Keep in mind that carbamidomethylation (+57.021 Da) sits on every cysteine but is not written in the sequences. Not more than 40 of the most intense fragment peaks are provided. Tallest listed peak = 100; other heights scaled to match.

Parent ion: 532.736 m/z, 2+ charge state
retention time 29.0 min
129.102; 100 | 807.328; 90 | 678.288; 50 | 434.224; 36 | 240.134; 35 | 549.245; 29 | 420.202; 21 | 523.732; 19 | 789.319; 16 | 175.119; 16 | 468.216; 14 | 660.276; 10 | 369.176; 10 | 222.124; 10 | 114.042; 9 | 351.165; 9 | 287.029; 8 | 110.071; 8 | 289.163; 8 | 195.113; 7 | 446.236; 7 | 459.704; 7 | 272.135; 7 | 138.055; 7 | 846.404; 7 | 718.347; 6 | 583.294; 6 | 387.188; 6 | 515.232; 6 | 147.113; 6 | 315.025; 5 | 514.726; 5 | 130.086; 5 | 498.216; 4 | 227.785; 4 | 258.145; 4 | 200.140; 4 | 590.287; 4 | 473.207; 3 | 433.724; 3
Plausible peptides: {"EKEEEMNR": 0.99}
Chemical formula: C41H69N13O18S
Theoretical neutral mass: 1063.4604 Da
Intensity explained: 56%
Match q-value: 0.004
Protein match: WD repeat-containing protein 70 (Wdr70, Q3TWF6)
Species: Mus musculus
Neutral mass: 1063.457 Da
Order taken from the database: none
Ion assignments: y1 +R 175.12 | y2 +N 289.16 | y3 +M 420.20 | y4 +E 549.25 | y5 +E 678.29 | y6 +E 807.33 | y7^2+ +K 468.22 | b2 +EK 258.15 | b3 +E 387.19 | y2-NH3 272.14 | y5-H2O 660.28 | y6-H2O 789.32 | y7-NH3^2+ 459.70 | b2-H2O 240.13 | b3-H2O 369.18 | b4-H2O 498.22 | precursor-H2O^2+ 523.73

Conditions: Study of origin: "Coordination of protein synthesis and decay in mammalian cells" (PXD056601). Origin (species): Mus musculus. Cleaved with trypsin. Instrument: Orbitrap Exploris 480; fragmentation: HCD.